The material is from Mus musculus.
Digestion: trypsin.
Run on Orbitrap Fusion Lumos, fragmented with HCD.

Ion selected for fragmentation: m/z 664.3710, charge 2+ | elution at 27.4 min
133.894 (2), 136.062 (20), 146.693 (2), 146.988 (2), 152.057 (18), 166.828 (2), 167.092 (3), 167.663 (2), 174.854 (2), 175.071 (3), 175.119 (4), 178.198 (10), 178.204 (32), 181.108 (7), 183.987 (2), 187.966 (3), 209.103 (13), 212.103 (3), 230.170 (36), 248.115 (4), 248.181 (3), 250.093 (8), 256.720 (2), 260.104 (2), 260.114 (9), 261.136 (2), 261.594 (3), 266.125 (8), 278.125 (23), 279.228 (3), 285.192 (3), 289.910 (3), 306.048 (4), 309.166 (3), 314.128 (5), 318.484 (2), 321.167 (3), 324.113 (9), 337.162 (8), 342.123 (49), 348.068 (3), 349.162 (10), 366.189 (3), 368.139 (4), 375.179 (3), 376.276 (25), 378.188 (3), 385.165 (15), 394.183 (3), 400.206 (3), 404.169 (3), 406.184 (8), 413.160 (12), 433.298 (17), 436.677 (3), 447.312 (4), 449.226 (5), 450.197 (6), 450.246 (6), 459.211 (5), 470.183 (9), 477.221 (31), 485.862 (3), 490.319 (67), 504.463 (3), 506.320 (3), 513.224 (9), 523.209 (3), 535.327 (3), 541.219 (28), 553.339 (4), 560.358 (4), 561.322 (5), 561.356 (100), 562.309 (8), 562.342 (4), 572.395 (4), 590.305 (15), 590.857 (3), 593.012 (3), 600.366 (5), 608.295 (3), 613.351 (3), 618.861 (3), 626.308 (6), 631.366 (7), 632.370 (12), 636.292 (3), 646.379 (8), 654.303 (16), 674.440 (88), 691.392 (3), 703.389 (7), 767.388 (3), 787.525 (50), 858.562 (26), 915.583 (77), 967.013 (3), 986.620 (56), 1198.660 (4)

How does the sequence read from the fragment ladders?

Since the precursor at m/z 664.3710 has charge 2+, its neutral mass is 1326.727 Da.

y-ion ladder, read starting at the C-terminus, from H2O plus a proton (19.018):
y1 376.276: +357.258 = K(+229.16)
y2 433.298: +57.022 = G
y3 490.319: +57.021 = G
y4 561.356: +71.037 = A
y5 674.440: +113.084 = L/I
y6 787.525: +113.085 = L/I
y7 858.562: +71.037 = A
y8 915.583: +57.021 = G
y9 986.620: +71.037 = A
From the final y ion to the whole peptide (MH+): 341.11 = a stretch of undetermined residues

b ions: N-terminus first, starting mass one proton (1.007):
b ion 342.123: +341.116 = a stretch of undetermined residues
b ion 413.160: +71.037 = A
b ion 470.183: +57.023 = G
b ion 541.219: +71.036 = A
b ion 654.303: +113.084 = L/I
b ion 767.388: +113.085 = L/I

What the steps support is [341.116]AGALLAGGK(tmt); they leave the rest open. Mass does not tell L from I, so L stands for either.

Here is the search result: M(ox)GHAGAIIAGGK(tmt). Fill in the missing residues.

The gap of 341.116 is M(ox)GH, calculated 341.116.
Peptide mass: 1326.728 Da (calculated).

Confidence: very strong, 99%
Matched peaks: {"internal HA-CO": 181.108, "internal HA": 209.103, "cleaved tag": 230.170, "internal GHA": 266.125, "b3-CH4SO": 278.125, "a3": 314.128, "b3-H2O": 324.113, "internal HAGA": 337.162, "b3": 342.123, "b4-CH4SO": 349.162, "y1": 376.276, "a4": 385.165, "b5-CH4SO": 406.184, "b4": 413.160, "y2": 433.298, "b5": 470.183, "b6-CH4SO": 477.221, "y3": 490.319, "a6": 513.224, "b6-H2O": 523.209, "b6": 541.219, "y4": 561.356, "y10(2+)": 562.342, "b7-CH4SO": 590.305, "y11(2+)": 590.857, "a7": 626.308, "prec-CH4SO(2+)": 632.370, "b7-H2O": 636.292, "b7": 654.303, "y5": 674.440, "b8-CH4SO": 703.389, "b8": 767.388, "y6": 787.525, "y7": 858.562, "y8": 915.583, "y9": 986.620}